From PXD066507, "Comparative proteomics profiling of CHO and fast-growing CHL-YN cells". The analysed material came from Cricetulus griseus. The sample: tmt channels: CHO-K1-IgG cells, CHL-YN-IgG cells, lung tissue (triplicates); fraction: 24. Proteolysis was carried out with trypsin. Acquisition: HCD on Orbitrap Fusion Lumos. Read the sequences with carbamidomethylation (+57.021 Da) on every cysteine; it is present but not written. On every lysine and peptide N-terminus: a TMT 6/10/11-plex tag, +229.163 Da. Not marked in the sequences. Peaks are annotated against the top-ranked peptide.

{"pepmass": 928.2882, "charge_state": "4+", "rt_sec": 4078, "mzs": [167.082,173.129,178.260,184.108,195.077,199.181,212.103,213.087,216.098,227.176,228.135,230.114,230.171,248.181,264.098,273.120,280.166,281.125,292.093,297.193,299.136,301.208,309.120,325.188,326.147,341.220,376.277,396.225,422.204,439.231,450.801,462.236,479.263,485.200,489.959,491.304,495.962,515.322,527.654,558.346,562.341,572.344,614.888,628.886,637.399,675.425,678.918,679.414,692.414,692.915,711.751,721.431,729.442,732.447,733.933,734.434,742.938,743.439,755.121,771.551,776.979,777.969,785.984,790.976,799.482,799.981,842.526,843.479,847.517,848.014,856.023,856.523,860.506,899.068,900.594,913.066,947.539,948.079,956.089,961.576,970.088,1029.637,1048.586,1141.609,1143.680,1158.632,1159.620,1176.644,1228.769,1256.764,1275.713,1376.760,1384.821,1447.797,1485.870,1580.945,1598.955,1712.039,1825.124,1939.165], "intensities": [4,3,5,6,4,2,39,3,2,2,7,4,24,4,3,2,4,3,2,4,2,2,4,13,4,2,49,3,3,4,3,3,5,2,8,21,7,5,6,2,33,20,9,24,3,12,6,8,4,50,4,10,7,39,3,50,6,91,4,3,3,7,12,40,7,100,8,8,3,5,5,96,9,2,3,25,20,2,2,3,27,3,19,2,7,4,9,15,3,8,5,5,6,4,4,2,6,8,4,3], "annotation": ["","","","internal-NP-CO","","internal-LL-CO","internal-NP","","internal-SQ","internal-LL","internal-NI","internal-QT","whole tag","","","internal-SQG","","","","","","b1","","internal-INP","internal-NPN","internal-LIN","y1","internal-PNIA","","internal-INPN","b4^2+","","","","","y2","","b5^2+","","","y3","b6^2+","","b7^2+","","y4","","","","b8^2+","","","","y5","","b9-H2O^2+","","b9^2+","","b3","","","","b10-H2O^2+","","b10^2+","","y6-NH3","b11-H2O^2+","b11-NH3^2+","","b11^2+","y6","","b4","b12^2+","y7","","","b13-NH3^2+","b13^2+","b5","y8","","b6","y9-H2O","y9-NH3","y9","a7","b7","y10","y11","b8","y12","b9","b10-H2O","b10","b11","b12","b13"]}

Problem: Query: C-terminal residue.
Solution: K, that is, lysine.

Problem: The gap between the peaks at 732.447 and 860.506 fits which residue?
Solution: The distance between the peaks is 128.059, which fits the residue mass of glutamine (Q), 128.059.

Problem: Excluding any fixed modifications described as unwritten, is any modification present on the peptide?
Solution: Nope.

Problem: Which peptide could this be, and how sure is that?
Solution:
1. ALKEENIQTLLINPNIATVQTSQGLADK - near certain

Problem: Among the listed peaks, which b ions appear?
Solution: b1, b3, b4, b5, b6, b7, b8, b9, b10, b11, b12 and b13.

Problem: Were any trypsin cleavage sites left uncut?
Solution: Missed cleavage count: 1; located after K3.